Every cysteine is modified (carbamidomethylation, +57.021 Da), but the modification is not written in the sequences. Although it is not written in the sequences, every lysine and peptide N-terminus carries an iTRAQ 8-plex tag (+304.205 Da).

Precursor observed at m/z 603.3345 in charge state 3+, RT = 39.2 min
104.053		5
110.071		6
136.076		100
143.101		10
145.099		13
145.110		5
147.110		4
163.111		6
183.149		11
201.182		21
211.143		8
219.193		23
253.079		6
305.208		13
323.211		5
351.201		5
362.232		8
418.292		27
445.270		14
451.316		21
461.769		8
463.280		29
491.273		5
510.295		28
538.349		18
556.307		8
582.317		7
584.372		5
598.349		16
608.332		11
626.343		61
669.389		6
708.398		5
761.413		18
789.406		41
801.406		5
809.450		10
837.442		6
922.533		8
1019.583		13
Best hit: unassigned
Observed mass: 1806.982 Da

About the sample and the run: Sample species: Penaeus vannamei. Cleaved with trypsin. Data acquired on Q Exactive HF.